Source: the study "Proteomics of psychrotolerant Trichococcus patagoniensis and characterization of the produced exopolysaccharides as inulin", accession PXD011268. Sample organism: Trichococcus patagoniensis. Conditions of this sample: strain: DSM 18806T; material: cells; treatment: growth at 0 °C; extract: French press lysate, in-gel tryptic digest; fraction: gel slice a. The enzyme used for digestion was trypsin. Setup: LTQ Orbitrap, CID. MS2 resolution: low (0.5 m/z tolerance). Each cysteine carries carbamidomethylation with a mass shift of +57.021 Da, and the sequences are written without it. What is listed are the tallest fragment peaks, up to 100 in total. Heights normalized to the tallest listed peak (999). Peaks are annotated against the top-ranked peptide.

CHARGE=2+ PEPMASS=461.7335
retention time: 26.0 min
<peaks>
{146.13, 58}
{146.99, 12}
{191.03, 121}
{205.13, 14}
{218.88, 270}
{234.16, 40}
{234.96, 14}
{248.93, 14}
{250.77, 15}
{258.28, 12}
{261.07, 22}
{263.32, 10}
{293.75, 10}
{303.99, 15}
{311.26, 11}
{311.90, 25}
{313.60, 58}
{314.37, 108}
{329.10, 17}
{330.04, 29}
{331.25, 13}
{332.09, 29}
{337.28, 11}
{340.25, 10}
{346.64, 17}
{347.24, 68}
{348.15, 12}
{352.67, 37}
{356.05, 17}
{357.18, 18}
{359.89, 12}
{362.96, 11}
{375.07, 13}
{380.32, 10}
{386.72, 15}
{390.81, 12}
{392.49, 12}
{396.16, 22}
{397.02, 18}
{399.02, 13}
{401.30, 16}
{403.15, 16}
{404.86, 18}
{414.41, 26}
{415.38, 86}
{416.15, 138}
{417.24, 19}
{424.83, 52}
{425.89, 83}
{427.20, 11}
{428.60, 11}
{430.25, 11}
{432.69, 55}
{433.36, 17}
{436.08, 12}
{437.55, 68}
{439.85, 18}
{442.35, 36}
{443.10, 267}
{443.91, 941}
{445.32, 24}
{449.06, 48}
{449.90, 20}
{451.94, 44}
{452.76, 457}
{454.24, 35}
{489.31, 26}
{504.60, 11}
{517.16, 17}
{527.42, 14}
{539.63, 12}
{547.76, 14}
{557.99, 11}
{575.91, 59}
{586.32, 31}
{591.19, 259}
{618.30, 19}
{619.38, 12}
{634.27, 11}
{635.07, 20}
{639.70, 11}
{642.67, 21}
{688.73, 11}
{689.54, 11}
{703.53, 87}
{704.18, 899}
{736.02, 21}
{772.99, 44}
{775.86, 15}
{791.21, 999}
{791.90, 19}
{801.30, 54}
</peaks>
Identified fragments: 191.03 a2, 218.88 b2, 234.16 y2, 330.04 y3-17, 332.09 b3, 347.24 y3, 352.67 y6^2, 396.16 y7^2, 443.10 b4-18, 452.76 parent-18^2, 575.91 b5, 591.19 y5, 704.18 y6, 791.21 y7
Likeliest peptide: MSLEDISK [high]
Modifications: none
Molecular formula: C38H67N9O15S
Monoisotopic mass: 921.4477 Da
Precursor error: +5.1 ppm
Explained intensity: 55%
Cleavages seen: 5 of 7
Source protein: SNF2 family DNA or RNA helicase (C8U37_10916, A0A2T5IKA2)
Position in protein: 804-811
Neutral mass: 921.452 Da